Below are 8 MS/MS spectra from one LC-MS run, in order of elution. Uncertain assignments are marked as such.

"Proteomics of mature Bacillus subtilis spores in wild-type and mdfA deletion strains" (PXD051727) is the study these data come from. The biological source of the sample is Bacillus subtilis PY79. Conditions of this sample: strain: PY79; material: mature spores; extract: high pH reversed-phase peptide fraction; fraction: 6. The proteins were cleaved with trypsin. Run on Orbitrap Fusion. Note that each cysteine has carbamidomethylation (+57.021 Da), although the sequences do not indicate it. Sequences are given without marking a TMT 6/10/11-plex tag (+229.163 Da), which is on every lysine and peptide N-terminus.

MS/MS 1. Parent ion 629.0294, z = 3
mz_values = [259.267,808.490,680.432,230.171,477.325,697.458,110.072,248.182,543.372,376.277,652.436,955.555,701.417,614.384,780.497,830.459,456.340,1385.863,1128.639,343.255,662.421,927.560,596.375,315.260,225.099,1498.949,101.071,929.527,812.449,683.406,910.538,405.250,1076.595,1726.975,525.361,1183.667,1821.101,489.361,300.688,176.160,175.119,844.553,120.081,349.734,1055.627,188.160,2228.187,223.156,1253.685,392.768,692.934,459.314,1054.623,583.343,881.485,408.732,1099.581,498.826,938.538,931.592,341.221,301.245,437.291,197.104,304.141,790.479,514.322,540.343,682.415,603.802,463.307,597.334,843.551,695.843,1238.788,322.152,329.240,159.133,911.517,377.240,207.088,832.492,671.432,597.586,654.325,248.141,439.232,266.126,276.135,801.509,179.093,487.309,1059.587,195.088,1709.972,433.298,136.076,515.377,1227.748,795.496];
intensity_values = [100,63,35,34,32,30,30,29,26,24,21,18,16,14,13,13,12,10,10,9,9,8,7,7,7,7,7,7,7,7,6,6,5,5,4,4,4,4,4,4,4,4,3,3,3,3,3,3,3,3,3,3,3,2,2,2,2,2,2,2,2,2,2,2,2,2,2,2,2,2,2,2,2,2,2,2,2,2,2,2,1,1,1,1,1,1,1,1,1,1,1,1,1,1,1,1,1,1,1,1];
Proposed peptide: ILSHQFVESHTK as its M+1 isotope, confident, 99%
Interpreted peaks: 101.07 [imm Q], 110.07 [imm H], 120.08 [imm F], 197.10 [int SH-CO], 207.09 [int SH-H2O], 225.10 [int SH], 230.17 [intact tag], 248.14 [int QF-CO], 266.13 [int HQ], 276.14 [int QF], 315.26 [a1], 343.26 [b1], 376.28 [y1], 456.34 [b2], 459.31 [y2-H2O], 477.33 [y2], 515.38 [a3], 525.36 [b3-H2O], 543.37 [b3], 596.38 [y3-H2O], 614.38 [y3], 652.44 [a4], 662.42 [b4-H2O], 680.43 [b4], 683.41 [y4-H2O], 701.42 [y4], 780.50 [a5], 790.48 [b5-H2O], 808.49 [b5], 812.45 [y5-H2O], 830.46 [y5], 911.52 [y6-H2O], 927.56 [a6], 929.53 [y6], 938.54 [b6-NH3], 955.56 [b6], 1054.62 [b7], 1055.63 [b7 M+1], 1076.60 [y7], 1183.67 [b8], 1253.69 [b9-NH3]

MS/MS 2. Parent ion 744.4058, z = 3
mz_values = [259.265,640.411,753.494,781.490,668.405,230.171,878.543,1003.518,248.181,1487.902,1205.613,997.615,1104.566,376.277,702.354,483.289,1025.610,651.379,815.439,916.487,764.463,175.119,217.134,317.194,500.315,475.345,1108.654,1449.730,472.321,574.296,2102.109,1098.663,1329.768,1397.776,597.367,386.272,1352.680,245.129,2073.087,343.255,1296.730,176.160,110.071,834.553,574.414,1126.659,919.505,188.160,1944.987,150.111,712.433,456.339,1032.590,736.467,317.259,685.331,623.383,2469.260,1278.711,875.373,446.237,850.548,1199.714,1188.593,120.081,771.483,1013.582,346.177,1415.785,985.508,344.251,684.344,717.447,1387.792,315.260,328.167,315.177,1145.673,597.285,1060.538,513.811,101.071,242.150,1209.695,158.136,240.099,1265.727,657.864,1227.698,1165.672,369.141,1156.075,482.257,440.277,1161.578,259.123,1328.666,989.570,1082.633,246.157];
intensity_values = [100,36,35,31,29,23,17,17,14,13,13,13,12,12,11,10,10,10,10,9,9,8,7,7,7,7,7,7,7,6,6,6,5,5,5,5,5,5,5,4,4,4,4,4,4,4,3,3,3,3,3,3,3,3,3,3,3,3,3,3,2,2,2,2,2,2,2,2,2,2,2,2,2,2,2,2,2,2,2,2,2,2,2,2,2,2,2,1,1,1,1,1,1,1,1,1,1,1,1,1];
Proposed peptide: RNPALPFTTSTLQQEAAR as its M+1 isotope, fairly confident, 90%
Interpreted peaks: 101.07 [imm Q], 120.08 [imm F], 175.12 [y1], 217.13 [int PF-CO], 230.17 [intact tag], 242.15 [b2-NH3++], 245.13 [int PF], 246.16 [y2], 317.19 [y3], 328.17 [int PFT-H2O], 346.18 [int PFT], 386.27 [b1], 446.24 [y4], 472.32 [a2], 483.29 [b2-NH3], 500.32 [b2], 574.30 [y5], 597.37 [b3], 640.41 [a4], 651.38 [b4-NH3], 668.41 [b4], 684.34 [y6-H2O], 685.33 [y6-NH3], 702.35 [y6], 753.49 [a5], 764.46 [b5-NH3], 781.49 [b5], 815.44 [y7], 850.55 [a6], 878.54 [b6], 916.49 [y8], 985.51 [y9-H2O], 997.62 [a7], 1003.52 [y9], 1025.61 [b7], 1098.66 [a8], 1104.57 [y10], 1108.65 [b8-H2O], 1126.66 [b8], 1188.59 [y11-NH3], 1199.71 [a9], 1205.61 [y11], 1209.70 [b9-H2O], 1227.70 [b9], 1296.73 [b10-H2O], 1352.68 [y12], 1387.79 [a11], 1397.78 [b11-H2O], 1415.79 [b11], 1449.73 [y13]

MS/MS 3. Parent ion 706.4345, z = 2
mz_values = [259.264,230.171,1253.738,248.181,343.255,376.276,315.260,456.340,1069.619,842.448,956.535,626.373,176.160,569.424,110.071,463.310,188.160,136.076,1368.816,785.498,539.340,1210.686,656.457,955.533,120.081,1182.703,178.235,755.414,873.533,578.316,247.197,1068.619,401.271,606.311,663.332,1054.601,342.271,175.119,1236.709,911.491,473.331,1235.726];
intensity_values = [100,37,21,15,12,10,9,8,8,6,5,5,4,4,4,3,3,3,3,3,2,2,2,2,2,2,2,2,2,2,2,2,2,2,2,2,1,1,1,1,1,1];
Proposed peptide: IILSESYK as its M+1 isotope, tentative, 50%; ILLSESYK as its M+1 isotope, tentative, 50%
Interpreted peaks (first sequence): 136.08 [imm Y], 230.17 [intact tag], 315.26 [a1], 343.26 [b1], 376.28 [y1], 456.34 [b2], 539.34 [y2], 569.42 [b3], 626.37 [y3], 656.46 [b4], 755.41 [y4], 785.50 [b5], 842.45 [y5], 955.53 [y6], 956.54 [y6 M+1], 1068.62 [y7], 1069.62 [y7 M+1]

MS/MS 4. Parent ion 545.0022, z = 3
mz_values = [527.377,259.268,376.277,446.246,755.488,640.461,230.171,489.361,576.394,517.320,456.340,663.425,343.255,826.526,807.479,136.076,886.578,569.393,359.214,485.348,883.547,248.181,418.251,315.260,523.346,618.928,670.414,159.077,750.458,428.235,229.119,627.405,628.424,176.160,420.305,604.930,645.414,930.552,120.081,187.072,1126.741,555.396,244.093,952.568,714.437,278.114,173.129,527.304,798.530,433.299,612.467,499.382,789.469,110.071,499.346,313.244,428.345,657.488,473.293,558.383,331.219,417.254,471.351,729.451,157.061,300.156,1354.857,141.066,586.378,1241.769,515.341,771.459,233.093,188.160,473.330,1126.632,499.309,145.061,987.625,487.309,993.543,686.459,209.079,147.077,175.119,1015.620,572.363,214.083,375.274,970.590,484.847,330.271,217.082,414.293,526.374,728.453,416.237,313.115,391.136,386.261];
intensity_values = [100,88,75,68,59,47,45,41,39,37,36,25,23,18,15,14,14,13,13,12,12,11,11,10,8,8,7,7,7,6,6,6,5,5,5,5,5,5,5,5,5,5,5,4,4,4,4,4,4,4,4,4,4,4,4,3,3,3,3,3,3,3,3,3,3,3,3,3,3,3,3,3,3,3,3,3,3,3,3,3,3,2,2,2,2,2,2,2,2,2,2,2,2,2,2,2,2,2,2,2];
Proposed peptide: IIAIN[Deamidated]AGSSSLK, confident, 99%
Interpreted peaks: 145.06 [int GS], 159.08 [int N[Deamidated]A-CO], 187.07 [int N[Deamidated]A], 229.12 [int IN[Deamidated]], 230.17 [intact tag], 244.09 [int N[Deamidated]AG], 300.16 [int AIN[Deamidated]], 315.26 [a1], 343.26 [b1], 376.28 [y1], 428.35 [a2], 456.34 [b2], 471.35 [y2-H2O], 489.36 [y2], 499.38 [a3], 527.38 [b3], 558.38 [y3-H2O], 576.39 [y3], 612.47 [a4], 640.46 [b4], 645.41 [y4-H2O], 663.43 [y4], 750.46 [y5], 755.49 [b5], 789.47 [y6-H2O], 798.53 [a6], 807.48 [y6], 826.53 [b6], 883.55 [b7], 952.57 [b8-H2O], 993.54 [y8], 1126.63 [b10-H2O]

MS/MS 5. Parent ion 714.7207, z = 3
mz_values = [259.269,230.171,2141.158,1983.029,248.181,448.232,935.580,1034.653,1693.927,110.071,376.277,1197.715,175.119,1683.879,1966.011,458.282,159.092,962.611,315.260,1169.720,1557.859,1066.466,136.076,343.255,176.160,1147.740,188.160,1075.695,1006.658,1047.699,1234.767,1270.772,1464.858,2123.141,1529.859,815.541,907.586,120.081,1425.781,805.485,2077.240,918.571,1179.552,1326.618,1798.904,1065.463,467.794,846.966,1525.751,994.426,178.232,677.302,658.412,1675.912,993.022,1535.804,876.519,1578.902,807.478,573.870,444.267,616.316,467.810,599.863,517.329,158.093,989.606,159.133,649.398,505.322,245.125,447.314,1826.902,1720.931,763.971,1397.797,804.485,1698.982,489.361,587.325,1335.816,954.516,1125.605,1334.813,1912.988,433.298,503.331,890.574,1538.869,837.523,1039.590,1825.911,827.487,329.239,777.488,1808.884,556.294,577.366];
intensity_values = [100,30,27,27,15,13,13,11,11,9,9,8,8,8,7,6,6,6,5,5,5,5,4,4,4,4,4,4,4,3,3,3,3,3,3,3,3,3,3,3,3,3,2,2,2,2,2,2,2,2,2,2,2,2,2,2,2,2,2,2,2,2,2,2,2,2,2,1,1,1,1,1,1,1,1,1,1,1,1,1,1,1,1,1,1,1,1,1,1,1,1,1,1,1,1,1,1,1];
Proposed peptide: IDKFLASTENDWSR as its M+2 isotope, confident, 99%
Interpreted peaks: 120.08 [imm F], 158.09 [y1-NH3], 159.09 [imm W], 175.12 [y1], 230.17 [intact tag], 245.13 [y2-NH3], 315.26 [a1], 343.26 [b1], 448.23 [y3], 458.28 [b2], 573.87 [b6++], 677.30 [y5], 815.54 [b3], 846.97 [b11++], 962.61 [b4], 994.43 [y8], 1047.70 [a5], 1065.46 [y9], 1066.47 [y9 M+1], 1075.70 [b5], 1334.81 [b8], 1335.82 [b8 M+1], 1675.91 [b11-NH3]

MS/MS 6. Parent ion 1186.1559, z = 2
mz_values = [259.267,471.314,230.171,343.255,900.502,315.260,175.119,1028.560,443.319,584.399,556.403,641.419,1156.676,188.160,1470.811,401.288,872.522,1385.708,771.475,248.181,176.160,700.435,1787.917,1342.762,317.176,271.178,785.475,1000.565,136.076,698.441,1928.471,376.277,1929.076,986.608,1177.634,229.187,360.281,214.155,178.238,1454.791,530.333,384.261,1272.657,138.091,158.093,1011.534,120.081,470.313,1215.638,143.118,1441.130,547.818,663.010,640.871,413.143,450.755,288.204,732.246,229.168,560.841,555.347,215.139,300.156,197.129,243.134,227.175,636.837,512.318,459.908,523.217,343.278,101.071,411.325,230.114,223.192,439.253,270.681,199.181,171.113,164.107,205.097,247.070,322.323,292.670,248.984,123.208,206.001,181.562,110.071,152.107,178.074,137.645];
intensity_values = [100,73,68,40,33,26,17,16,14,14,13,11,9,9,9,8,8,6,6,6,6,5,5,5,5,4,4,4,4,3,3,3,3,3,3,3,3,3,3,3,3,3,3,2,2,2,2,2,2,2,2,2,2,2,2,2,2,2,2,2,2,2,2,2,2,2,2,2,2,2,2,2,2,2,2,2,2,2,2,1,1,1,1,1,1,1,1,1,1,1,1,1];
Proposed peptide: LQIGGSDQWGNITAGLELIR as its M+1 isotope, confident, 99%
Interpreted peaks: 101.07 [imm Q], 143.12 [int IG-CO], 158.09 [y1-NH3], 171.11 [int IG], 175.12 [y1], 197.13 [int IT-H2O], 199.18 [int LI-CO], 215.14 [int IT], 227.18 [int LI], 230.11 [int TAG], 230.17 [intact tag], 243.13 [int LE], 271.18 [y2-NH3], 288.20 [y2], 300.16 [int GLE], 315.26 [a1], 343.26 [b1], 384.26 [y3-NH3], 401.29 [y3], 443.32 [a2], 471.31 [b2], 512.32 [y4-H2O], 530.33 [y4], 556.40 [a3], 584.40 [b3], 641.42 [b4], 698.44 [b5], 700.44 [y6], 771.48 [y7], 785.48 [b6], 872.52 [y8], 900.50 [b7], 1000.57 [a8], 1011.53 [b8-NH3], 1028.56 [b8], 1156.68 [y11], 1342.76 [y12], 1385.71 [b11], 1470.81 [y13]

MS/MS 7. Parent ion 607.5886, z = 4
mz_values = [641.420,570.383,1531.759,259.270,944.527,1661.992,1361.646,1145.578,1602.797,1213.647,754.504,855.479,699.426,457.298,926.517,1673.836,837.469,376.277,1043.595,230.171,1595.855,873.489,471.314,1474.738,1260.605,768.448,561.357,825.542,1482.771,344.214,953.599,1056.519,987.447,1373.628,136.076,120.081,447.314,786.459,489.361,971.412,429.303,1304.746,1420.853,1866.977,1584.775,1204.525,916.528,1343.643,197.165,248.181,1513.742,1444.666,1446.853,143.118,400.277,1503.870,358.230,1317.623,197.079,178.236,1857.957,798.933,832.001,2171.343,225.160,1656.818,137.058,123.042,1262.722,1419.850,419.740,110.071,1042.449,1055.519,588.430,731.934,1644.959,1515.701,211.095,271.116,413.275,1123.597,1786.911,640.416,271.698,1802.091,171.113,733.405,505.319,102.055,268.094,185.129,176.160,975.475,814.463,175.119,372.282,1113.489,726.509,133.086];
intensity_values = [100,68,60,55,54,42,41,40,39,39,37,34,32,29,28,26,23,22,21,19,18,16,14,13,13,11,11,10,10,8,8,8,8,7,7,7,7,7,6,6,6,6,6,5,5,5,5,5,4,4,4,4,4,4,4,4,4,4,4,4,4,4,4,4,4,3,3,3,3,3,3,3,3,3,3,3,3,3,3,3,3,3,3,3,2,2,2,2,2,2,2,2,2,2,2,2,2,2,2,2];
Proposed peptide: NIIALAAGITDGLGYGDNAK and a sodium ion in place of a proton (+21.982 Da), position not fixed by the fragments, fairly confident, 90%
Interpreted peaks: 136.08 [imm Y], 143.12 [int GI-CO], 171.11 [int GI], 185.13 [int IA], 230.17 [intact tag], 344.21 [b1], 376.28 [y1], 429.30 [a2], 447.31 [y2], 457.30 [b2], 561.36 [y3], 570.38 [b3], 641.42 [b4], 726.51 [a5], 733.41 [y5], 754.50 [b5], 825.54 [b6], 953.60 [b8], 1123.60 [y9], 1260.61 [y10], 1304.75 [b11], 1343.64 [y11-H2O], 1361.65 [y11], 1474.74 [y12], 1513.74 [y13-H2O], 1531.76 [y13], 1584.78 [y14-H2O], 1602.80 [y14], 1656.82 [y15-NH3], 1673.84 [y15], 1786.91 [y16], 1857.96 [y17], 1866.98 [b17]

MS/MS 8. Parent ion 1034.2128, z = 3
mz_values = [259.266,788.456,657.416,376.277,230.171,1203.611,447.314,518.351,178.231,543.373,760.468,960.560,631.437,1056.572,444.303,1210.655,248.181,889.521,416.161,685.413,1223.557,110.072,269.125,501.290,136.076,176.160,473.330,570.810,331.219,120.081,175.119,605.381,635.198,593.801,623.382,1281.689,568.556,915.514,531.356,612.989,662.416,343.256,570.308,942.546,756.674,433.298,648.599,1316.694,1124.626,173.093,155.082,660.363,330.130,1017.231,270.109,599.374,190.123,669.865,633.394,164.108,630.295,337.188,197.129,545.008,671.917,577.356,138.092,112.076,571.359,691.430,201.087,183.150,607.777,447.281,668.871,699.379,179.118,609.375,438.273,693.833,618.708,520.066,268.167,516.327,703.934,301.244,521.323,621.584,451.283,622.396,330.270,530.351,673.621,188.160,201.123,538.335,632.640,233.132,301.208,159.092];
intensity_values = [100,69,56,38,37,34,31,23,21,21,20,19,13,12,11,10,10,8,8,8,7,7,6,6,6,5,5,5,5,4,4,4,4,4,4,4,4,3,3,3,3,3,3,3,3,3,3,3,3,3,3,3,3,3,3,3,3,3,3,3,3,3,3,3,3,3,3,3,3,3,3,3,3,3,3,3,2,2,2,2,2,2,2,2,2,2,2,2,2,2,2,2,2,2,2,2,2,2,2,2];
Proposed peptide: TLVNMPGNM[Oxidation]LTATDLASYAEELAAK as its M+2 isotope, confident, 99%
Interpreted peaks: 136.08 [imm Y], 155.08 [int PG], 173.09 [int TA], 201.09 [int AE], 230.17 [intact tag], 269.13 [int PGN], 330.13 [int AEE], 331.22 [b1], 376.28 [y1], 416.16 [int PGNM[Oxidation]], 444.30 [b2], 447.31 [y2], 518.35 [y3], 543.37 [b3], 630.30 [int PGNM[Oxidation]LT], 631.44 [y4], 657.42 [b4], 788.46 [b5], 889.52 [y6], 960.56 [y7], 1056.57 [b8], 1203.61 [b9], 1210.66 [y9], 1281.69 [y10], 1316.69 [b10]